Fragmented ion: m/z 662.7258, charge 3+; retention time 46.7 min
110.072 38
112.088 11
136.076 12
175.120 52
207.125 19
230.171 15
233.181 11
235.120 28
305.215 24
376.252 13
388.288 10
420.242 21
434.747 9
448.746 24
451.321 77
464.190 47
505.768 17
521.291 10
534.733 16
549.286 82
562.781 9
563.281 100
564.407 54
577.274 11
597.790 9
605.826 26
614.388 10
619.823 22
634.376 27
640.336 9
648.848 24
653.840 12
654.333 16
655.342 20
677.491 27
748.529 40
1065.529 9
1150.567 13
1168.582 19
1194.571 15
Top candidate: [TMTpro]-DEIPHNDIALLK[TMTpro]
Certainty: high
Modified residues: a TMTpro tag on the N-terminus and a TMTpro tag on K12; Error: +5.7 ppm; Share of listed intensity explained: 68%; Protein match: Factor VII-activating protease (Habp2, Q8K0D2); Protein positions: 403-414; Order taken from the database: I3-H5
Peak labels:
- 451.32: y1
- 564.41: y2
- 677.49: y3
- 748.53: y4
- 420.24: b1
- 549.29: b2
- 448.75: b5^2+
- 505.77: b6^2+
- 563.28: b7^2+
- 619.82: b8^2+
- 655.34: b9^2+
- 521.29: a2
- 634.38: a3
- 207.13: int PH-CO
- 235.12: int PH
- 464.19: int PHND
- 577.27: int PHNDI
- 110.07: immonium H
- 305.22: tag ion

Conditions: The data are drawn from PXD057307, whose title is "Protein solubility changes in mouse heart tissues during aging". Taxon: Mus musculus. The sample: material: heart tissue; fraction: 31. Enzyme used for proteolysis: trypsin. Mass spectrometer Q Exactive HF, fragmentation HCD.